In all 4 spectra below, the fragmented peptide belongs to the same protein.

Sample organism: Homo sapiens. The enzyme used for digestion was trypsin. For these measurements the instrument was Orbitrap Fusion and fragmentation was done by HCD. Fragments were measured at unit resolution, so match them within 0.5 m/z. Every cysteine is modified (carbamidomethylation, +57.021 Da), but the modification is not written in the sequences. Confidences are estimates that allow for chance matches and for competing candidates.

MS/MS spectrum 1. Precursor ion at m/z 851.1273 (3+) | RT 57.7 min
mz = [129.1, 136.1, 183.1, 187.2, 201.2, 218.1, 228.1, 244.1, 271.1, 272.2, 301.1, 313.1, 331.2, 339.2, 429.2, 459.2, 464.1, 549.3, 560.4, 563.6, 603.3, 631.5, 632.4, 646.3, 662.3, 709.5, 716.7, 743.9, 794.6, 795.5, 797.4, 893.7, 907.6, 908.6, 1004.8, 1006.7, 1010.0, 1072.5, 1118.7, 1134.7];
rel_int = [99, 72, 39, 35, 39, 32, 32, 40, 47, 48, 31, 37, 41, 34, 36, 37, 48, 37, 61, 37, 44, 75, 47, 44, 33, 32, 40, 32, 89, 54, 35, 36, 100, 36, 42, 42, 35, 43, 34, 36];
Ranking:
1. VGNEYVTKGQNVQQVIYATGALAK (0.99)
Annotated peaks: a2 or y1-H2O at 129.1 | imm(Y) at 136.1 | y2 at 218.1 | b3 at 271.1 | y3 at 331.2 | y5 at 459.2 | y6 at 560.4 | y7 at 631.5 | b6 at 662.3 | b13^2+ at 709.5 | y8 at 794.6 | y8 isotope at 795.5 | y9 at 907.6 | y9 isotope at 908.6 | y10 at 1006.7 | y11 at 1134.7

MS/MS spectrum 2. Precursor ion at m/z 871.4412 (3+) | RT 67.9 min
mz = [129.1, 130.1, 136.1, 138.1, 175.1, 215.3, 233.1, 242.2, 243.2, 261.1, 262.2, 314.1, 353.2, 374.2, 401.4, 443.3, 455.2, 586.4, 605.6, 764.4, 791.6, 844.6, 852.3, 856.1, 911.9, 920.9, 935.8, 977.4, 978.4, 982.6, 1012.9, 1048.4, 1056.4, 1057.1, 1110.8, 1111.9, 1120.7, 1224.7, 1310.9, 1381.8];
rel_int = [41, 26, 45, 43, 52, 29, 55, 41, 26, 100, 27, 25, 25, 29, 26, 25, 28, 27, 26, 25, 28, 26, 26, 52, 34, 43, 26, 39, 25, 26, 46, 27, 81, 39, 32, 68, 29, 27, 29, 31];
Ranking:
1. MELQSALEEAEASLEHEEGKILR (0.99)
Annotated peaks: y1 at 175.1 | a2 at 233.1 | b2 at 261.1 | b3 at 374.2 | y3 at 401.4 | y5 at 586.4 | y14^2+ at 791.6 | y7 at 844.6 | y15^2+ at 856.1 | y16^2+ at 920.9 | y17^2+ at 977.4 | y18^2+ at 1012.9 | y19^2+ at 1056.4 | y9 at 1110.8 | y11 at 1310.9 | y12 at 1381.8

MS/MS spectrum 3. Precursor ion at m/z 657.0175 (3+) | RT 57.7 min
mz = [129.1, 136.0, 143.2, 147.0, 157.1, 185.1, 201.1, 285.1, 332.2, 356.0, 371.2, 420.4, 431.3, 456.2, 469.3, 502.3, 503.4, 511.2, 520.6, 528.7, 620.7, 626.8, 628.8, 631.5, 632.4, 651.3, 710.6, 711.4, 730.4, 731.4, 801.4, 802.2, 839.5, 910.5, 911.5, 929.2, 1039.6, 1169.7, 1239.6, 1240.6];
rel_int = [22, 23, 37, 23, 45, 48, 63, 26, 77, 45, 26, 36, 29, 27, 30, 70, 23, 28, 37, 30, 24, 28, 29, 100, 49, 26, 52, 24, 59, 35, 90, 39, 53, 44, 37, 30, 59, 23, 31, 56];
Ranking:
1. LAQRLQEAEEAVEAVNAK (0.99)
Annotated peaks: y1-H2O at 129.1 | y1 at 147.0 | a2 at 157.1 | b2 at 185.1 | y2-NH3 at 201.1 | a3 at 285.1 | y3 at 332.2 | b6^2+ at 356.0 | b7^2+ at 420.4 | y4 at 431.3 | b8^2+ at 456.2 | b4 at 469.3 | y5 at 502.3 | y5 isotope at 503.4 | b9-H2O^2+ at 511.2 | b9^2+ at 520.6 | b11^2+ at 620.7 | y6 at 631.5 | y6 isotope at 632.4 | p-H2O^3+ at 651.3 | b6 at 710.6 | b6 isotope at 711.4 | y7 at 730.4 | y7 isotope at 731.4 | y8 at 801.4 | b7 at 839.5 | b8 at 910.5 | b9 at 1039.6 | b11 at 1239.6

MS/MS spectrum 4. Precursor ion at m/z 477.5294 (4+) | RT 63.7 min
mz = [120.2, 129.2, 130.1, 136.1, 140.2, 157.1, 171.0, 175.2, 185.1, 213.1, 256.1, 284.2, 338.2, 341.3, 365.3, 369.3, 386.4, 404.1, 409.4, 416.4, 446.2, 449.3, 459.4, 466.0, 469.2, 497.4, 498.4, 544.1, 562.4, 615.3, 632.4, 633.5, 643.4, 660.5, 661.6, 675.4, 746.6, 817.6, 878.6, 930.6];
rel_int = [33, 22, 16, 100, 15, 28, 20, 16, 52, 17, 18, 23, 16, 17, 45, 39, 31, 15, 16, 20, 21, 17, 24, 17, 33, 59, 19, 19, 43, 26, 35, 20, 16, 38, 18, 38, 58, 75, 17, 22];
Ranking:
1. RVIQYFAVIAAIGDRSK (0.99)
Annotated peaks: imm(F) at 120.2 | a1 or y1-H2O at 129.2 | imm(Y) at 136.1 | b3^2+ at 185.1 | b2 at 256.1 | a3 at 341.3 | b3 at 369.3 | y8^2+ at 409.4 | y9^2+ at 466.0 | b4 at 497.4 | b4 isotope at 498.4 | y5 at 562.4 | a5 at 632.4 | b5-NH3 at 643.4 | b5 at 660.5 | b5 isotope at 661.6 | y6 at 675.4 | y7 at 746.6 | y8 at 817.6 | b7 at 878.6 | y9 at 930.6

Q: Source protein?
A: Myosin-7 (MYH7, P12883).